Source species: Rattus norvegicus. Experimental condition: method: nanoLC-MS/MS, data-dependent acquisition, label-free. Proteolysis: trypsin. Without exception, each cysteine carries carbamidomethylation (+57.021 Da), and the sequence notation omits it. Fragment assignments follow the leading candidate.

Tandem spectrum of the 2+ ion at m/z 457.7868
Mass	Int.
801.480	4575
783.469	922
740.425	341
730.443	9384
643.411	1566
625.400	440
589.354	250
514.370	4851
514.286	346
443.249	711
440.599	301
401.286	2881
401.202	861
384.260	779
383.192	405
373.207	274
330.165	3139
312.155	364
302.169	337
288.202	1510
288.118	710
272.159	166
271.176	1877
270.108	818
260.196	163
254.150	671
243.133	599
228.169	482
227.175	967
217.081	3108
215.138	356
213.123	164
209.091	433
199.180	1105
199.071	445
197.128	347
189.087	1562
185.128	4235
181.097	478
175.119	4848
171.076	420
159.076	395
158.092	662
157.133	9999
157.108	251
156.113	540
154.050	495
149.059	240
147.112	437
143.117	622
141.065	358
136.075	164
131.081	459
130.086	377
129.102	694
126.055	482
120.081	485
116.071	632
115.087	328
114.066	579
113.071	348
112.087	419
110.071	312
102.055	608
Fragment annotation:
ion	m/z
y1+	175.12
y2+	288.20
y3+	401.29
y4+	514.37
y5+	643.41
y6+	730.44
y7+	801.48
b2+	185.13
b3+	272.16
b4+	401.20
b5+	514.29
y1-H2O+	157.11
y1-NH3+	158.09
y2-NH3+	271.18
y3-NH3+	384.26
y5-H2O+	625.40
y7-H2O+	783.47
b3-H2O+	254.15
b4-H2O+	383.19
a2+	157.13
a4+	373.21
int. AS-CO	131.08
int. AS-H2O	141.07
int. AS	159.08
int. SE-CO	189.09
int. SE-H2O	199.07
int. II-CO	199.18
int. EI-CO	215.14
int. SE	217.08
int. II	227.18
int. EI	243.13
int. ASE-H2O	270.11
int. ASE	288.12
int. SEI-H2O	312.16
int. SEI	330.17
int. SEII	443.25
immonium E	102.06
immonium R-NH3	112.09
Top hit: LASEIIIR
P(correct): 99%
Calculated mass: 913.5597 Da
Error: -0.7 ppm
Bond coverage: 7 of 7
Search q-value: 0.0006
Species: Rattus norvegicus
Termini: one end was not made by the enzyme